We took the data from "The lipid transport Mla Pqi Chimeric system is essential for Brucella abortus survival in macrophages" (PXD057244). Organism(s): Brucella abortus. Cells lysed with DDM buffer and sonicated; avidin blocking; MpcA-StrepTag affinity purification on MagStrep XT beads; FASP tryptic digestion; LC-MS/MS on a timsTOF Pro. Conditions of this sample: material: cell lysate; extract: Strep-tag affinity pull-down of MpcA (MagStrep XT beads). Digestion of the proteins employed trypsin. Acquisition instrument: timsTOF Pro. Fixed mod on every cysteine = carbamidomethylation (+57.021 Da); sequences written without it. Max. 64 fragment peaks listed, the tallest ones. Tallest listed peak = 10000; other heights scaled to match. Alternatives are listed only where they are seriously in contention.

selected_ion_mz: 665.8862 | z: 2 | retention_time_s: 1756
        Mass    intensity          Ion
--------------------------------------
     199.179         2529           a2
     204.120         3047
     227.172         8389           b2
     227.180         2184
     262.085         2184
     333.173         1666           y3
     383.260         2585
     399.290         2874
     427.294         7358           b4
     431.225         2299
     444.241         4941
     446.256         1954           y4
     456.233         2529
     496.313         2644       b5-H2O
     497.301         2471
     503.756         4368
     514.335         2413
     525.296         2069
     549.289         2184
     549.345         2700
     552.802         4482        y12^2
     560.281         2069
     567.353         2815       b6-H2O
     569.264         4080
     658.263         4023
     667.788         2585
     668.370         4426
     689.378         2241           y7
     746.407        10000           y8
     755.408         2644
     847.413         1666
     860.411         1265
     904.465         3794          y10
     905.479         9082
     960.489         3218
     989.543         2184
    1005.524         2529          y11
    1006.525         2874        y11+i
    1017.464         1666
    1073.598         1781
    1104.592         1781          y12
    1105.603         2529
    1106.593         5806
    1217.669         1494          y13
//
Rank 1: LIVTSAGGSVIEGK (high)
Error: +5.6 ppm
Backbone bonds with an ion: 8 of 13
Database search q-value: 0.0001
Organism: Brucella abortus